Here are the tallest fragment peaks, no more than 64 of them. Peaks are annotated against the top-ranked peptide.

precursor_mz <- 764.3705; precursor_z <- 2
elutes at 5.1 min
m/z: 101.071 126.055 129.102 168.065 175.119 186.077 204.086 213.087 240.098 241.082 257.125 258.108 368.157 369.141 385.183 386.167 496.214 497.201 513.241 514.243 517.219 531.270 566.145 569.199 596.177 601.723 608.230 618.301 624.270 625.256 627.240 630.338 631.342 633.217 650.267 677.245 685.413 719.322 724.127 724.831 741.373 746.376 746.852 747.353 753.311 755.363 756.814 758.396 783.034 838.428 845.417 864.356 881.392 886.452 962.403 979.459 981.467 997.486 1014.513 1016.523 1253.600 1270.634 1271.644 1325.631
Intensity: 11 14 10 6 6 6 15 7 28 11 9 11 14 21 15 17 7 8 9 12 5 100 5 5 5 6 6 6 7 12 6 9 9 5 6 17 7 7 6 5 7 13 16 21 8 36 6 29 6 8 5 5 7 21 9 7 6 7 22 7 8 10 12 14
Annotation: 101.071 a1; 175.119 y1; 240.098 b2-H2O; 241.082 b2-NH3; 257.125 internal QQ; 258.108 b2; 368.157 b3-H2O; 369.141 b3-NH3; 385.183 internal QQQ; 386.167 b3; 496.214 b4-H2O; 497.201 b4-NH3; 513.241 internal QQQQ; 514.243 y4-NH3; 531.270 y4; 624.270 b5-H2O; 625.256 b5-NH3; 630.338 y5; 741.373 y6-NH3; 753.311 b6-NH3; 755.363 parent-H2O++; 758.396 y6; 886.452 y7; 979.459 b8-H2O; 1014.513 y8; 1253.600 y10-NH3; 1270.634 y10; 1271.644 y10 isotope
Likeliest peptide: QEQQQQQVPQMR
Certainty: 99%
Modified residues: none
Elemental formula: C61H102N22O22S
Precursor mass error: +0.3 ppm
Backbone bonds with an ion: 8 of 11
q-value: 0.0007
Observed mass: 1526.726 Da
Order not fixed by the main ion series: Q1-E2, P9-M11

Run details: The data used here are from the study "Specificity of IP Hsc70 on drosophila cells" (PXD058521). The material is from Drosophila melanogaster. Conditions of this sample: material: cells. The digestion used trypsin. Acquisition: HCD on Q Exactive HF.